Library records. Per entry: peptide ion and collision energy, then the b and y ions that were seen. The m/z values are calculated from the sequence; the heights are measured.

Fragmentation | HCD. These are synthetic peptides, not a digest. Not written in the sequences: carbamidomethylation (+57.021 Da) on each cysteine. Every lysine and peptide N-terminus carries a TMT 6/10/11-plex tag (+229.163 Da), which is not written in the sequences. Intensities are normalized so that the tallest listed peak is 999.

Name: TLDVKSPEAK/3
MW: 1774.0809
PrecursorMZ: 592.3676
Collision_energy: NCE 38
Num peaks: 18
331.218 250 b1
337.208 30 y4++
376.276 220 y1
444.302 110 b2
447.313 320 y2
508.331 270 b5++
551.847 310 b6++
559.329 909 b3
576.355 80 y3
608.887 999 y7++
658.397 120 b4
664.895 220 b8++
666.400 140 y8++
673.408 440 y4
700.414 70 b9++
722.942 150 y9++
760.440 230 y5
1015.655 10 b5

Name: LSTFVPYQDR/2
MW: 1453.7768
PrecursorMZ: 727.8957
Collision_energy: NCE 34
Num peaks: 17
175.119 999 y1
290.146 60 y2
343.254 589 b1
418.204 50 y3
430.286 220 b2
531.334 230 b3
581.268 30 y4
678.321 270 y5
678.402 529 b4
777.471 869 b5
874.524 20 b6
924.457 110 y7
1025.505 110 y8
1037.587 60 b7
1112.537 360 y9
1165.646 20 b8
1280.672 130 b9

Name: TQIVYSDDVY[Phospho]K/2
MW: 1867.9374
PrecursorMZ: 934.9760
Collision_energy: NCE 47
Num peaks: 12
331.218 559 b1
376.276 260 y1
459.276 999 b2
572.361 360 b3
619.305 80 y2
671.429 160 b4
718.374 60 y3
833.401 20 y4
834.492 30 b5
948.428 10 y5
1036.551 20 b7
1151.578 40 b8